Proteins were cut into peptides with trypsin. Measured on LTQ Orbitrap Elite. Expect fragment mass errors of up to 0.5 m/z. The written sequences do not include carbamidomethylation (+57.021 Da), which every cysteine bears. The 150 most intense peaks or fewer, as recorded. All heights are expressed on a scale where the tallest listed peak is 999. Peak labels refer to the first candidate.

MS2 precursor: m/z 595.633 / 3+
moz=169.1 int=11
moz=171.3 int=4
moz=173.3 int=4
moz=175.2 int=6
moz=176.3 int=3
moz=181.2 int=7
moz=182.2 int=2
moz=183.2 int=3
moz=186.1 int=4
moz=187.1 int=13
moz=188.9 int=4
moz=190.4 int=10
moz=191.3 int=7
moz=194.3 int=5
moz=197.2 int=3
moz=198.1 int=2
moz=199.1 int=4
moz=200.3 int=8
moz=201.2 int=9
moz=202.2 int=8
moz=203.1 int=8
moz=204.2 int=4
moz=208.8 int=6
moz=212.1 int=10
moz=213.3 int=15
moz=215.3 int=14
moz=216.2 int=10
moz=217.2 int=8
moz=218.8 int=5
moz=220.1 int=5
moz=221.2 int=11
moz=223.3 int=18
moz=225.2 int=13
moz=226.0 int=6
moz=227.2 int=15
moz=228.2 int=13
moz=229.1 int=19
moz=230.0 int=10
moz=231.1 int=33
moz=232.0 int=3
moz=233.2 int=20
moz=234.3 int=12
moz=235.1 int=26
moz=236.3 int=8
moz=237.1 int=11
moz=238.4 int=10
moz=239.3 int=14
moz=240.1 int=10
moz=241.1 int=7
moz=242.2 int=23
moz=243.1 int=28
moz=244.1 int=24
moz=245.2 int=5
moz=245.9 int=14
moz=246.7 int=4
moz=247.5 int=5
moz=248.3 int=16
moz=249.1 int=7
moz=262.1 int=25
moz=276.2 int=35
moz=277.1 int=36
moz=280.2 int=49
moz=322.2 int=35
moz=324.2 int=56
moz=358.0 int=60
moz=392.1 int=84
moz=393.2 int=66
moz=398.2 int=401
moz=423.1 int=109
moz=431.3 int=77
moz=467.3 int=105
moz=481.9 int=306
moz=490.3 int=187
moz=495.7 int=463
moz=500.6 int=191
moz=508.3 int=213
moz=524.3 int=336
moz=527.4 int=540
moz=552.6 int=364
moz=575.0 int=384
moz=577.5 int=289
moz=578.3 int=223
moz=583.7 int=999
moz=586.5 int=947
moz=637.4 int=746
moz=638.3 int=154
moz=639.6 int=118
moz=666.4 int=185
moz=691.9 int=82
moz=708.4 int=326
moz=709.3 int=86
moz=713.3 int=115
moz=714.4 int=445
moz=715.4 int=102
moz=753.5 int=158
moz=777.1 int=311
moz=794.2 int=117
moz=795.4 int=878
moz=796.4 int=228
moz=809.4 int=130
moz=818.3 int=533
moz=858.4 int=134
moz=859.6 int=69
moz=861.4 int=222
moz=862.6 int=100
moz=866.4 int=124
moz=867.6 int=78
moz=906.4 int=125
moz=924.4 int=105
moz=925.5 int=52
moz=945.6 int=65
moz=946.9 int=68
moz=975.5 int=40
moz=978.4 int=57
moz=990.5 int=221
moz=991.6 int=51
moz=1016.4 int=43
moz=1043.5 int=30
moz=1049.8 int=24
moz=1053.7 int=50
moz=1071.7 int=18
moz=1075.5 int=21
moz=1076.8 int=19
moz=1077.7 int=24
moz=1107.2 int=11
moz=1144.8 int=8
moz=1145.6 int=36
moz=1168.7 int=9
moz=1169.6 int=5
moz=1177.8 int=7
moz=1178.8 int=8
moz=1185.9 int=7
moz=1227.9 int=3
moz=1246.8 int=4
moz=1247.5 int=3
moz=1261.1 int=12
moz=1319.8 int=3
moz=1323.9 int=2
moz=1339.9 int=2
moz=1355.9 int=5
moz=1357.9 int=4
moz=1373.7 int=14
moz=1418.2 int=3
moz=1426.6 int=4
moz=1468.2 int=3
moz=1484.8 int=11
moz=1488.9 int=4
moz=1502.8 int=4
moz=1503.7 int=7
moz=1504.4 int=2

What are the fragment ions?
508.3 -> y4 | 637.4 -> y5 | 708.4 -> y6 | 795.4 -> y7 | 398.2 -> y7^2+ | 924.4 -> y8 | 714.4 -> b6 | 861.4 -> b7 | 431.3 -> b7^2+ | 990.5 -> b8 | 495.7 -> b8^2+ | 1077.7 -> b9 | 575.0 -> b10^2+ | 818.3 -> b14^2+ | 490.3 -> y4-18 | 527.4 -> y9-18^2+ | 753.5 -> y13^2+ or b13^2+ | 638.3 -> y5 isotope | 709.3 -> y6 isotope | 715.4 -> b6 isotope | 796.4 -> y7 isotope | 862.6 -> b7 isotope | 925.5 -> y8 isotope | 991.6 -> b8 isotope

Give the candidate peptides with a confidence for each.
1) K(+4)FGYVDFESAEDLEK(+4) [99%]

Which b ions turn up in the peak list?
b6, b7, b8, b9, b10 and b14.

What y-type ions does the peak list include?
y4, y5, y6, y7 and y8.

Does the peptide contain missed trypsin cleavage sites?
Count: 0.

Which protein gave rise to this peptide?
Nucleolin (NCL, P19338), residues 348 to 362.